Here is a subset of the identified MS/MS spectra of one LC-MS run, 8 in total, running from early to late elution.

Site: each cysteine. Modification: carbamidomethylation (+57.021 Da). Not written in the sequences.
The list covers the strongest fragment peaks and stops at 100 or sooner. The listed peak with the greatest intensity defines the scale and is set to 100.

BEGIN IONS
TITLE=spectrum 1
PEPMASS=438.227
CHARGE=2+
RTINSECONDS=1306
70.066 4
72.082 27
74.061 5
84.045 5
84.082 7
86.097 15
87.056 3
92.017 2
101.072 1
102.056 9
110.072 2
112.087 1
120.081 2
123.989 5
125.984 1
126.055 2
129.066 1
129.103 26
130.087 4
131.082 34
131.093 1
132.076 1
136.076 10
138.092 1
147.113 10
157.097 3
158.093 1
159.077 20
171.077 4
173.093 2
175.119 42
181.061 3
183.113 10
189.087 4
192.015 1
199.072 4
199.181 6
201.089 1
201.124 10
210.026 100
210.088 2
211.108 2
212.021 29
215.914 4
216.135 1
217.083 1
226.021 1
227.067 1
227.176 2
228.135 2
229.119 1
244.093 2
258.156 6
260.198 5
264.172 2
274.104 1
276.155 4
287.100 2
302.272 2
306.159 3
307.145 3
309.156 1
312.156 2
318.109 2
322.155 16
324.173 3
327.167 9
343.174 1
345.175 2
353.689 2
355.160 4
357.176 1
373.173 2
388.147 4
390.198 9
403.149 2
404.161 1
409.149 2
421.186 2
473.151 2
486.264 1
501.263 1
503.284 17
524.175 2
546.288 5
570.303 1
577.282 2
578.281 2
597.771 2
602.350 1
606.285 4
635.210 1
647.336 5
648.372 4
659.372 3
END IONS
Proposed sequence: ESGVINEK, 99%
Theoretical neutral mass: 874.4396 Da | Intensity explained: 27% | Cleavages seen: 6 of 7 | Precursor neutral mass: 874.439 Da | Stretches of unproven order: E1-S2
Fragment matches: 147.113 is y1; 276.155 is y2; 390.198 is y3; 503.284 is y4; 602.350 is y5; 659.372 is y6; 217.083 is b2; 274.104 is b3; 373.173 is b4; 129.103 is y1-H2O; 130.087 is y1-NH3; 199.072 is b2-H2O; 355.160 is b4-H2O; 102.056 is a1; 189.087 is a2; 345.175 is a4; 72.082 is imm V; 84.045 is imm E-H2O; 84.082 is imm K-NH3; 86.097 is imm L/I; 87.056 is imm N

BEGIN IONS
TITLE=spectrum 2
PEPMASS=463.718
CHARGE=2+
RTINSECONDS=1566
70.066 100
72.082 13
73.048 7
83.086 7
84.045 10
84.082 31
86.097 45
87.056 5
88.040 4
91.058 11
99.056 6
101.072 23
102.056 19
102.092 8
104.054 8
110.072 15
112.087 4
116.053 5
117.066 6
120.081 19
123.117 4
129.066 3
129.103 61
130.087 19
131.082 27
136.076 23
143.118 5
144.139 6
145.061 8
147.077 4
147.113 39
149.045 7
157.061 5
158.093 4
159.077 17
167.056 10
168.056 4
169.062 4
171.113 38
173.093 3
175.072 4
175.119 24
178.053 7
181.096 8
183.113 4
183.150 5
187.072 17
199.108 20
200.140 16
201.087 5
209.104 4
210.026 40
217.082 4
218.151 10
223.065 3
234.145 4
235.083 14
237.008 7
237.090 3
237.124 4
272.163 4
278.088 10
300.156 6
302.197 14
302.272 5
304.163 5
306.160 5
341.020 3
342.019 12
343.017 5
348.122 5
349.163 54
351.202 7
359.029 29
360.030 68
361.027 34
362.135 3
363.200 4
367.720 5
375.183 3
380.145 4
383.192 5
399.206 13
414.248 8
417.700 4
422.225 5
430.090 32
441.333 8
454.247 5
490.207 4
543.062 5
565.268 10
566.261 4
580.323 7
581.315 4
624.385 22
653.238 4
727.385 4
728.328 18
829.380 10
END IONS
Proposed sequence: PTYSEMAK, 98%
Theoretical neutral mass: 925.4215 Da | Intensity explained: 35% | Cleavages seen: 5 of 7 | Precursor neutral mass: 925.421 Da | Stretches of unproven order: S4-M6
Fragment matches: 147.113 is y1; 218.151 is y2; 565.268 is y5; 728.328 is y6; 829.380 is y7; 199.108 is b2; 129.103 is y1-H2O; 130.087 is y1-NH3; 200.140 is y2-H2O; 181.096 is b2-H2O; 171.113 is a2; 348.122 is int. SEM; 362.135 is int. YSE-H2O; 380.145 is int. YSE; 70.066 is imm P; 84.045 is imm E-H2O; 84.082 is imm K-NH3; 102.056 is imm E; 104.054 is imm M; 136.076 is imm Y

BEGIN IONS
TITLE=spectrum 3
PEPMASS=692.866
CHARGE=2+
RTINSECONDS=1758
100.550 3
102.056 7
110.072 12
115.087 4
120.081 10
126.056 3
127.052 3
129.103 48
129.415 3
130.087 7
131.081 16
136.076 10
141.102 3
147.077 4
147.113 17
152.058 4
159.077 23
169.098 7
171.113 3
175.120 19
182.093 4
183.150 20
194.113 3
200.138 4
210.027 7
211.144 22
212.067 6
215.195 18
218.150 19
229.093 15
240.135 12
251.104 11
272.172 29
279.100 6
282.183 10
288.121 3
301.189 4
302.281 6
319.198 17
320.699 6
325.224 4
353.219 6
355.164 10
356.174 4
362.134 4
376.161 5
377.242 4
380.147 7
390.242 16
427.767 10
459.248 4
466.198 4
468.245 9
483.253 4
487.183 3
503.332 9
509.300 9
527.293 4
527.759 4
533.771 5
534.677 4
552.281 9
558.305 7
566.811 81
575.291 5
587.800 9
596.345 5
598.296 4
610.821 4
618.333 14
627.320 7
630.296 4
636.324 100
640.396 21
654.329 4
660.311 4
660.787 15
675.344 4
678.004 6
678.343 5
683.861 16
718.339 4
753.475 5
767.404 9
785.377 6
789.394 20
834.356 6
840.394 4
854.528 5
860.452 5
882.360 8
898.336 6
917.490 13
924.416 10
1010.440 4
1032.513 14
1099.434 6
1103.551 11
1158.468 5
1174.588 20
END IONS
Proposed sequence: LPAADKGNPMATAK, 99%
Theoretical neutral mass: 1383.7180 Da | Intensity explained: 45% | Cleavages seen: 10 of 13 | Precursor neutral mass: 1383.717 Da | Stretches of unproven order: G7-N8, P9-A11
Fragment matches: 147.113 is y1; 218.150 is y2; 319.198 is y3; 618.333 is y6; 789.394 is y8; 917.490 is y9; 459.248 is y9²⁺; 1032.513 is y10; 1103.551 is y11; 552.281 is y11²⁺; 1174.588 is y12; 587.800 is y12²⁺; 636.324 is y13²⁺; 211.144 is b2; 282.183 is b3; 353.219 is b4; 468.245 is b5; 596.345 is b6; 767.404 is b8; 533.771 is b11²⁺; 129.103 is y1-H2O; 130.087 is y1-NH3; 200.138 is y2-H2O; 301.189 is y3-H2O; 627.320 is y13-H2O²⁺; 575.291 is b12-H2O²⁺; 183.150 is a2; 325.224 is a4; 683.861 is p-H2O²⁺; 240.135 is int. PAA; 355.164 is int. PAAD; 483.253 is int. PAADK

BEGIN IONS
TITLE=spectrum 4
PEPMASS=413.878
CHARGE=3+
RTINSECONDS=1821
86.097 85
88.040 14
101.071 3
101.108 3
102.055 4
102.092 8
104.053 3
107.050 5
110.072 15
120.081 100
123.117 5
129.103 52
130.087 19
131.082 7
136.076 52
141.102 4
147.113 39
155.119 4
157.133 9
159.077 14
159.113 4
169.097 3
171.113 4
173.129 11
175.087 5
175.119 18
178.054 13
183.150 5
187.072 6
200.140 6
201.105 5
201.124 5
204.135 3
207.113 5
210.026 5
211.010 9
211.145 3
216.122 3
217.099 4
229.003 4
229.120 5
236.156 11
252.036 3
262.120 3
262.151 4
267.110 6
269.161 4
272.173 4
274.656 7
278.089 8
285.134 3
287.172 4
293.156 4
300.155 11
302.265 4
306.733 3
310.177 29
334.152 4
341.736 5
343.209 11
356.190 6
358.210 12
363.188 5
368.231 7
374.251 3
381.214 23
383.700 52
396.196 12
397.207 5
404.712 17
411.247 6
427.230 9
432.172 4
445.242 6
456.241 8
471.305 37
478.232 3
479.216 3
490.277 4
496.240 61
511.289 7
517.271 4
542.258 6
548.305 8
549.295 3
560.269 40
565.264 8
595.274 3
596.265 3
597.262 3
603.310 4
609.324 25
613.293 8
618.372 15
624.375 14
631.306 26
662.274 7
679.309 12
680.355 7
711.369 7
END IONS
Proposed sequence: KASASDALDAYK, 99%
Theoretical neutral mass: 1238.6143 Da | Intensity explained: 46% | Cleavages seen: 10 of 11 | Precursor neutral mass: 1238.612 Da | Stretches of unproven order: K1-A2
Fragment matches: 147.113 is y1; 310.177 is y2; 381.214 is y3; 496.240 is y4; 609.324 is y5; 200.140 is b2; 287.172 is b3; 358.210 is b4; 445.242 is b5; 560.269 is b6; 631.306 is b7; 129.103 is y1-H2O; 130.087 is y1-NH3; 478.232 is y4-H2O; 479.216 is y4-NH3; 269.161 is b3-H2O; 427.230 is b5-H2O; 542.258 is b6-H2O; 613.293 is b7-H2O; 101.108 is a1; 603.310 is a7; 300.155 is int. DAL; 86.097 is imm L/I; 88.040 is imm D; 136.076 is imm Y
Probably mixed in: KVADPLFPARK, charge 3, m/z 414.58; its peaks: 374.251 is y3; 471.305 is y4; 511.289 is b5; 618.372 is y5; 624.375 is b6

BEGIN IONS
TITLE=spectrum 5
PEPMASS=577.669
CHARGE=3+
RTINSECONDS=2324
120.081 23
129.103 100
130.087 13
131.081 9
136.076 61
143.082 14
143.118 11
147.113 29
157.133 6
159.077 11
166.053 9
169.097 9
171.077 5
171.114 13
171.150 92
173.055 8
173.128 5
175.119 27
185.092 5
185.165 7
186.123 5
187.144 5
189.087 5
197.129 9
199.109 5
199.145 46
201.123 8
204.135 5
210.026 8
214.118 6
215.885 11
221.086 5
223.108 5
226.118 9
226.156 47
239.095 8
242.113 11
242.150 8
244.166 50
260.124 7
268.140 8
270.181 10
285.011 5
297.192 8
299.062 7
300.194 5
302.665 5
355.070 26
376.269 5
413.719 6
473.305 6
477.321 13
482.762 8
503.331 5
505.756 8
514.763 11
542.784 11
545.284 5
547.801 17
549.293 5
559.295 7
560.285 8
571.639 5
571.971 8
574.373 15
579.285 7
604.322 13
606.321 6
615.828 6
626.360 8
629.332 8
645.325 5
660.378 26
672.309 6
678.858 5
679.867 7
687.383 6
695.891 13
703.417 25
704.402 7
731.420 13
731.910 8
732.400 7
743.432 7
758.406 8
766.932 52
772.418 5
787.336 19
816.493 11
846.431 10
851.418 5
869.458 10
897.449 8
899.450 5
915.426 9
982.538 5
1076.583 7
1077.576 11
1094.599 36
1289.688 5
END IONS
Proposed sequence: VVAAAPKPQGNINNLPK, 90%
Theoretical neutral mass: 1729.9839 Da | Intensity explained: 44% | Cleavages seen: 7 of 16 | Precursor neutral mass: 1729.985 Da | Stretches of unproven order: P6-K7, P8-L15
Fragment matches: 147.113 is y1; 244.166 is y2; 1094.599 is y10; 547.801 is y10²⁺; 660.378 is y12²⁺; 695.891 is y13²⁺; 731.420 is y14²⁺; 766.932 is y15²⁺; 199.145 is b2; 270.181 is b3; 129.103 is y1-H2O; 130.087 is y1-NH3; 226.156 is y2-H2O; 1077.576 is y10-NH3; 687.383 is y13-NH3²⁺; 171.150 is a2; 214.118 is int. AAA; 242.150 is int. VAA; 297.192 is int. APK

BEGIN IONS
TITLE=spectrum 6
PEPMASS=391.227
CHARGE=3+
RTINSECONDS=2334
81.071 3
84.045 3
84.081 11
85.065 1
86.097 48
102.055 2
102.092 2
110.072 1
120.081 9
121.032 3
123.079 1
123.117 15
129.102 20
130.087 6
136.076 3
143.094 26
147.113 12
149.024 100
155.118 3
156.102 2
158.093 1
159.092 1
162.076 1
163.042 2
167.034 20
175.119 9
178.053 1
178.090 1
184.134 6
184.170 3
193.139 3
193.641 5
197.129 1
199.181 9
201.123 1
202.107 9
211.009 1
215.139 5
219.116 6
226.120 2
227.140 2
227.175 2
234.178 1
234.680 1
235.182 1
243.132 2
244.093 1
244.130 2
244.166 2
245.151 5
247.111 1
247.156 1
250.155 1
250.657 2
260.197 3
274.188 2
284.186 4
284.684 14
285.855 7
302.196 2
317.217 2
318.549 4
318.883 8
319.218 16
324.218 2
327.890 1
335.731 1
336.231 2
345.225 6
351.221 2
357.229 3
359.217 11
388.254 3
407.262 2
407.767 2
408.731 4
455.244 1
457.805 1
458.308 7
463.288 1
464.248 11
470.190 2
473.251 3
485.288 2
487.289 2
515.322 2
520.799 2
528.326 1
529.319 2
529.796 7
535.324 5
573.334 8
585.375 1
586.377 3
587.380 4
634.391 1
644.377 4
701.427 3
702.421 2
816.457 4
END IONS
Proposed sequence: ILEDKDLAVR, 99%
Theoretical neutral mass: 1170.6608 Da | Intensity explained: 25% | Cleavages seen: 9 of 9 | Precursor neutral mass: 1170.659 Da | Stretches of unproven order: none
Fragment matches: 175.119 is y1; 274.188 is y2; 345.225 is y3; 458.308 is y4; 573.334 is y5; 701.427 is y6; 351.221 is y6²⁺; 816.457 is y7; 408.731 is y7²⁺; 473.251 is y8²⁺; 529.796 is y9²⁺; 227.175 is b2; 158.093 is y1-NH3; 464.248 is y8-H2O²⁺; 199.181 is a2; 84.045 is imm E-H2O; 84.081 is imm K-NH3; 86.097 is imm L/I; 102.055 is imm E
Probably mixed in: M(+15.99)VFAGIK, charge 2, m/z 391.22; its peaks: 147.113 is y1; 247.111 is b2; 260.197 is y2; 317.217 is y3; 388.254 is y4; 535.324 is y5; 634.391 is y6

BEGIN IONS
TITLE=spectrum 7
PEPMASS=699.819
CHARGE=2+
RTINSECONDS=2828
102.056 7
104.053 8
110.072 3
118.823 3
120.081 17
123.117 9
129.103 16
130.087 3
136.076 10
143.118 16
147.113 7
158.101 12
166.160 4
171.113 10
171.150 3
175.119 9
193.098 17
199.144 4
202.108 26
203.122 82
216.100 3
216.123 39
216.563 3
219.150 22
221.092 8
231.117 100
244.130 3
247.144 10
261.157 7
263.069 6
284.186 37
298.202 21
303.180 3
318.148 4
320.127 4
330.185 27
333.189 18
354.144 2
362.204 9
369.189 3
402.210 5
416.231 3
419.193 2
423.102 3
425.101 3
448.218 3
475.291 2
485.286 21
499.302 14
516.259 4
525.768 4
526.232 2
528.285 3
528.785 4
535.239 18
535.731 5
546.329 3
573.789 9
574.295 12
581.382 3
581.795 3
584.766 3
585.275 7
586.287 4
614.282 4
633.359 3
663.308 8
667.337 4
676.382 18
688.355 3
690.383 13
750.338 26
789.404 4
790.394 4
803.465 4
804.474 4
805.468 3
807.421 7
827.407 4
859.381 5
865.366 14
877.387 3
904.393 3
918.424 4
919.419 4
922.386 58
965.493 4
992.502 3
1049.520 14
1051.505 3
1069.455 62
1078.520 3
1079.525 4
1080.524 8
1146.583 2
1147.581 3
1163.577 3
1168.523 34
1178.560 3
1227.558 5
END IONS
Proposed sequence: MVVFGDSQSDTGR, 99%
Theoretical neutral mass: 1397.6245 Da | Intensity explained: 48% | Cleavages seen: 9 of 12 | Precursor neutral mass: 1397.623 Da | Stretches of unproven order: M1-V2, Q8-S9, T11-G12
Fragment matches: 175.119 is y1; 333.189 is y3; 448.218 is y4; 663.308 is y6; 750.338 is y7; 865.366 is y8; 922.386 is y9; 1069.455 is y10; 1168.523 is y11; 584.766 is y11²⁺; 231.117 is b2; 330.185 is b3; 526.232 is y10-H2O²⁺; 203.122 is a2; 171.150 is int. VV-CO; 199.144 is int. VV; 216.100 is int. SQ; 219.150 is int. VF-CO; 247.144 is int. VF; 320.127 is int. FGD; 419.193 is int. VFGD; 104.053 is imm M; 120.081 is imm F
Probably mixed in: AVM(+15.99)DCLGSALTNK, charge 2, m/z 698.33; its peaks: 147.113 is y1; 171.113 is b2; 261.157 is y2; 318.148 is b3; 362.204 is y3; 475.291 is y4; 546.329 is y5; 633.359 is y6; 690.383 is y7; 803.465 is y8; 1078.520 is y10

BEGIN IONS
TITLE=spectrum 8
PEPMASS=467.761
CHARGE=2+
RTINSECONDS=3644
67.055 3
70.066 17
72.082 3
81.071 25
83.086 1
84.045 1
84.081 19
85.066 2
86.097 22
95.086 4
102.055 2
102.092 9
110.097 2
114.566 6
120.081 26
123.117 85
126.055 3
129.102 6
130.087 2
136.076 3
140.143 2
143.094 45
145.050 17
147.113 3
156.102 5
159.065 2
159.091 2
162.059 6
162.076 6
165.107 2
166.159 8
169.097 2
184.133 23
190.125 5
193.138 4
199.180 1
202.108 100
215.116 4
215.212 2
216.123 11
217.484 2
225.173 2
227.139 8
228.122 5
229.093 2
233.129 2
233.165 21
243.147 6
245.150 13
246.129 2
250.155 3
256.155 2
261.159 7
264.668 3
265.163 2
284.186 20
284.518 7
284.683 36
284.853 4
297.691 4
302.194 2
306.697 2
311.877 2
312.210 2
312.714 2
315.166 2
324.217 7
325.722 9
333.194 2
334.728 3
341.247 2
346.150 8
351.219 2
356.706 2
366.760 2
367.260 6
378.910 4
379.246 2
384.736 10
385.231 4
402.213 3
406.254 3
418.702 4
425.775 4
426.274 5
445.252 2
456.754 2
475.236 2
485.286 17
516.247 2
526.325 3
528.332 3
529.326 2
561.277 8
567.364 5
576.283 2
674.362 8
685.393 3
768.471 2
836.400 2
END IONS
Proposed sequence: FLIGGNWK, 85% / anything else, 15%
Theoretical neutral mass: 933.5072 Da | Intensity explained: 17% | Cleavages seen: 4 of 7 | Precursor neutral mass: 933.507 Da | Stretches of unproven order: F1-L2, G4-N6
Fragment matches: 147.113 is y1; 333.194 is y2; 561.277 is y5; 674.362 is y6; 261.159 is b2; 129.102 is y1-H2O; 130.087 is y1-NH3; 243.147 is b2-H2O; 233.165 is a2; 84.081 is imm K-NH3; 86.097 is imm L/I; 120.081 is imm F; 159.091 is imm W

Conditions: The biological source of the sample is Ectocarpus siliculosus. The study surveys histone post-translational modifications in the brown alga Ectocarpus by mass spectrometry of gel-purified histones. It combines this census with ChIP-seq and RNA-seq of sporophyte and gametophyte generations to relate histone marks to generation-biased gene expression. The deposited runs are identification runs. Experimental condition: strain: Ec32; material: histones from isolated nuclei; extract: acid-extracted histones, SDS-PAGE gel band, protease digest. The digestion used trypsin. Instrument used: Q Exactive HF-X. Fragmentation used: HCD.